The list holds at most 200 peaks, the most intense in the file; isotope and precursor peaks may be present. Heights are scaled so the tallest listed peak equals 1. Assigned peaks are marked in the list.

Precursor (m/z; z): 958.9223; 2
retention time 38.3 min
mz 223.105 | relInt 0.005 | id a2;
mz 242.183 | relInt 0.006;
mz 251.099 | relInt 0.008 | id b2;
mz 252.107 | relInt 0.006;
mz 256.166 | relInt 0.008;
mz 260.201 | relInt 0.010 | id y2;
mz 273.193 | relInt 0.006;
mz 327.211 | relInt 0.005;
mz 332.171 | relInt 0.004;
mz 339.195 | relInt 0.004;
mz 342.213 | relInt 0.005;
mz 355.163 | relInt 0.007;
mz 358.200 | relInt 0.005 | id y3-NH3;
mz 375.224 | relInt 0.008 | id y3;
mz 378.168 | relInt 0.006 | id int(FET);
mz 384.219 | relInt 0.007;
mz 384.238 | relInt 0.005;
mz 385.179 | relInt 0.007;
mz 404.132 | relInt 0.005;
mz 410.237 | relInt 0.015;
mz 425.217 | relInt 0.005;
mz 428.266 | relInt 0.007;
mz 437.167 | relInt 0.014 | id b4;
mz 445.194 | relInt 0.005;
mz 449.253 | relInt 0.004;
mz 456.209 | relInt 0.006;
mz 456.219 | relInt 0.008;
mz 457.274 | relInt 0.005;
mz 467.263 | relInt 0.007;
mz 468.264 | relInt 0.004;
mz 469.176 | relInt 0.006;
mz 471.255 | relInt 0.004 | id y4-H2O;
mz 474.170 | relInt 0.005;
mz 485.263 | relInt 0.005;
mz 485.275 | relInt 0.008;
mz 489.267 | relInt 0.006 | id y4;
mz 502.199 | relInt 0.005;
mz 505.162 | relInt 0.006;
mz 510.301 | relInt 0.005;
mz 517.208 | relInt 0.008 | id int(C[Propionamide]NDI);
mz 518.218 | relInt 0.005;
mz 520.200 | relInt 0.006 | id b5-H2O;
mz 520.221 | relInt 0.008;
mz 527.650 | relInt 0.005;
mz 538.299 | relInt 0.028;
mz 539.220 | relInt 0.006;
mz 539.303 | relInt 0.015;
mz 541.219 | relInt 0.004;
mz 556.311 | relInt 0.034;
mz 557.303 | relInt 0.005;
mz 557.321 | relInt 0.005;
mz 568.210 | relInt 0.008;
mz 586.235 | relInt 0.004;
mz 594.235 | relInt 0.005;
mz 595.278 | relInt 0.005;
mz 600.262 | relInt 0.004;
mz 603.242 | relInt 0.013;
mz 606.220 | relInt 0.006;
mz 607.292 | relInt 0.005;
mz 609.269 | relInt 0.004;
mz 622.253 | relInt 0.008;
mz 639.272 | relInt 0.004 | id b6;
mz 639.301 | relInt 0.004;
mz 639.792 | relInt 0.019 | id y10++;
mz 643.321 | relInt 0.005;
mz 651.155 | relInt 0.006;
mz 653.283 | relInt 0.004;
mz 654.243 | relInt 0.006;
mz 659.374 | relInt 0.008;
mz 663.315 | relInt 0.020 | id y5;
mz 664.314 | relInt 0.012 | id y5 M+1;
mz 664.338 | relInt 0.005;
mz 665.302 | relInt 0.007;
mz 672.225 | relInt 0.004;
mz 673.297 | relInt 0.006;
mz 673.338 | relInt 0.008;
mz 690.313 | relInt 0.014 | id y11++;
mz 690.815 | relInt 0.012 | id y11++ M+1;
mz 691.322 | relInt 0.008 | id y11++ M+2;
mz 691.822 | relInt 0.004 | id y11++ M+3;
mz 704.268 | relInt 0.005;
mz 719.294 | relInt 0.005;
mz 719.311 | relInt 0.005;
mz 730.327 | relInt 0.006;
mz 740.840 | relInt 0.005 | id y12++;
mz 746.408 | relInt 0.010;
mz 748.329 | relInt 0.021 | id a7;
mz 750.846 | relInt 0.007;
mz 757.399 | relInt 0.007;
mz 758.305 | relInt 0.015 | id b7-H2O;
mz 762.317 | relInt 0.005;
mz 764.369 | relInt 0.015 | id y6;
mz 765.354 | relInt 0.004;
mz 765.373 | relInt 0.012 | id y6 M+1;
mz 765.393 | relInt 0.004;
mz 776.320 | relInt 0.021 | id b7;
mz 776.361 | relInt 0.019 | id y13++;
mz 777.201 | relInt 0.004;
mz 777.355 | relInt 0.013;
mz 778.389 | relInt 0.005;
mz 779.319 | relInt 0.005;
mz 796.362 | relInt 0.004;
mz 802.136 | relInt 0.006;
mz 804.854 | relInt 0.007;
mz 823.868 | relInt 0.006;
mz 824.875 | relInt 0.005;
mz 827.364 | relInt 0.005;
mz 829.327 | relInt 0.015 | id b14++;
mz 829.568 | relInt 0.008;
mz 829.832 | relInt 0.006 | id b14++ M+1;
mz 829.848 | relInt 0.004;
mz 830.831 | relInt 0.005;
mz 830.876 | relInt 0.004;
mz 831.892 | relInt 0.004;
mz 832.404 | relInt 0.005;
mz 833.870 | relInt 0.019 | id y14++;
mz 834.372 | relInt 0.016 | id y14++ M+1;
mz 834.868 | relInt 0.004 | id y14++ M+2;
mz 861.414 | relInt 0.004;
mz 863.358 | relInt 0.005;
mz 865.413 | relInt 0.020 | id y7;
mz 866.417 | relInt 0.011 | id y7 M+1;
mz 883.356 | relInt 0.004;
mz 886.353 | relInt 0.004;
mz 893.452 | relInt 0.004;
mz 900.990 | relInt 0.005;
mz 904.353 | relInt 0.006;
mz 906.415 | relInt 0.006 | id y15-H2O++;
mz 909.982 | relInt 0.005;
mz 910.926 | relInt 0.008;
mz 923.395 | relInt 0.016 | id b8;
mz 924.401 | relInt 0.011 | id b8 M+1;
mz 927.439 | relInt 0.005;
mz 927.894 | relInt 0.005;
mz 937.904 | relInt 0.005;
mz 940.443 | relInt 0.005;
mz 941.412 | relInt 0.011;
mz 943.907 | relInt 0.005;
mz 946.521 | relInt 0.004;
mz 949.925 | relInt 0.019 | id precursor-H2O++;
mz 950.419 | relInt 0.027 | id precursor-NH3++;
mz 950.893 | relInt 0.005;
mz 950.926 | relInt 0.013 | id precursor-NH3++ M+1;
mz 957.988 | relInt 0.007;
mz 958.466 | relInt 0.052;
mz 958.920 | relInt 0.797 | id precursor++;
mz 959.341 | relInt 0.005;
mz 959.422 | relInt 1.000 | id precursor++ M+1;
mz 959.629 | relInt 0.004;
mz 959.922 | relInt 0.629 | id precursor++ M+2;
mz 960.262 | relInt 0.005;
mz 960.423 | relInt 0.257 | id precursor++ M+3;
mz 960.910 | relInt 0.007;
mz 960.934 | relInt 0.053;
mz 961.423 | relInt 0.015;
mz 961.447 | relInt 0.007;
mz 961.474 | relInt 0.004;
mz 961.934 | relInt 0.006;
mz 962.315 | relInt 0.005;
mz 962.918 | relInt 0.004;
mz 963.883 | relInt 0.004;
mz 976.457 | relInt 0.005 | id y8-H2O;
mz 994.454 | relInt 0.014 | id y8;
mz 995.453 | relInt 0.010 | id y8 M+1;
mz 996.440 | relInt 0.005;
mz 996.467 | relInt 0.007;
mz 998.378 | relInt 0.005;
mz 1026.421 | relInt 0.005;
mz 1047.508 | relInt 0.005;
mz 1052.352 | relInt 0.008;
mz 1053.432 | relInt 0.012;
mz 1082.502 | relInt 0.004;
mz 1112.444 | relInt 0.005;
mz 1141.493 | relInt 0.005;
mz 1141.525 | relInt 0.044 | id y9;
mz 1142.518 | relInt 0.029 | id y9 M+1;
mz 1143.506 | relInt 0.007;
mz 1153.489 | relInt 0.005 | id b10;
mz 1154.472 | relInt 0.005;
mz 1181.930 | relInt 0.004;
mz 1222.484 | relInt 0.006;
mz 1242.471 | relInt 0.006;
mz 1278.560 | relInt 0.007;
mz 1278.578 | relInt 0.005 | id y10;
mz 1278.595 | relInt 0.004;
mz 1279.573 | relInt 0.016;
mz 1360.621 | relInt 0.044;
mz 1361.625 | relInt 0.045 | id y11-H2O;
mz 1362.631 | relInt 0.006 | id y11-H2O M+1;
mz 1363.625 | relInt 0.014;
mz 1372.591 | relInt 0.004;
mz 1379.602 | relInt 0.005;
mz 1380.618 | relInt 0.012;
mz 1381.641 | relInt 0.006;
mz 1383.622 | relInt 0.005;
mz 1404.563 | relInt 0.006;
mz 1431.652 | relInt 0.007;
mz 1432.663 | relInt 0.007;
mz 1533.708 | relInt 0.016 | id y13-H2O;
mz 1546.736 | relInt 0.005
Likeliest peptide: SYDATTHFETTC[Propionamide]NDIK (99%)
PTMs: propionamide on C12
Molecular formula: C81H121N21O31S
Precursor mass error: +2.2 ppm
Backbone bonds with an ion: 13 of 15
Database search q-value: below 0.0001
From protein: Rab GDP dissociation inhibitor alpha (GDI1, P31150)
Species: Homo sapiens
Measured neutral mass: 1915.830 Da

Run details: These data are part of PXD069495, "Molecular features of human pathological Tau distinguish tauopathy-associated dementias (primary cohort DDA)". Species of origin: Homo sapiens. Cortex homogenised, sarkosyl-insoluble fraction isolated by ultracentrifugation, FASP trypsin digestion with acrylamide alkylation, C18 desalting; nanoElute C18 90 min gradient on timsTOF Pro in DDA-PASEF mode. Conditions of this sample: material: cerebral cortex; clinical group: chronic traumatic encephalopathy; extract: sarkosyl-insoluble fraction. The protease here was trypsin. Instrument of acquisition: timsTOF Pro.